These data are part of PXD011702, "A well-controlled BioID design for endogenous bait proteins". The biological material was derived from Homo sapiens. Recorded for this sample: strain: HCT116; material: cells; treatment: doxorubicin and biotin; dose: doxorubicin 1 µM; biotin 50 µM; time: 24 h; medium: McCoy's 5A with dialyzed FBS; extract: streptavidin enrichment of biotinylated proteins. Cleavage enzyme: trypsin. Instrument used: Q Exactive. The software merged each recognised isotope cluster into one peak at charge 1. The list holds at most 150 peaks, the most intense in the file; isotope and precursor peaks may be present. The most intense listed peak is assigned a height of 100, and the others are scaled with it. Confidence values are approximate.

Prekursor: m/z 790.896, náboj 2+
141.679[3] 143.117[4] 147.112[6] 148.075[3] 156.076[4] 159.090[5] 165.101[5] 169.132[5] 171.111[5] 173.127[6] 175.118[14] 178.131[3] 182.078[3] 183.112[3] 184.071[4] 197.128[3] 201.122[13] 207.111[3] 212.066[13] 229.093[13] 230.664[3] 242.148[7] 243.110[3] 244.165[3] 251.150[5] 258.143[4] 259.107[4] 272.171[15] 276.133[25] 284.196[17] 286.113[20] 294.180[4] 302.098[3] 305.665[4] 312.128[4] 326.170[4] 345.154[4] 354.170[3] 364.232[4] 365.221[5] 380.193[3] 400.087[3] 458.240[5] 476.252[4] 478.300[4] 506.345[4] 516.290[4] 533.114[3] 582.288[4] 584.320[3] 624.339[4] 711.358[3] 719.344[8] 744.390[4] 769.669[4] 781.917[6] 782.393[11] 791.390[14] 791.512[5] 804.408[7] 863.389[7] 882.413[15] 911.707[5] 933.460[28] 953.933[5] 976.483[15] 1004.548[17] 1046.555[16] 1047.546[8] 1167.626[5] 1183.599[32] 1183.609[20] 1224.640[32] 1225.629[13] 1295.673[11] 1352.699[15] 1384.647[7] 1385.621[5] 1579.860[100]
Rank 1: NNGAGYFLEHLAFK
Match confidence: 0.99
Modified residues: none
Molecular formula: C74H105N19O20
Backbone bonds with an ion: 10 of 13
Source protein: Cytochrome b-c1 complex subunit 1, mitochondrial (UQCRC1, P31930)
Observed mass: 1579.777 Da
Ions assigned:
147.112	y1
294.180	y2
365.221	y3
478.300	y4
744.390	y6
1004.548	y8
1167.626	y9
584.320	y9^2
1224.640	y10
1295.673	y11
1352.699	y12
229.093	b2
286.113	b3
212.066	b2-NH3
782.393	parent-NH3^2
380.193	internal LEH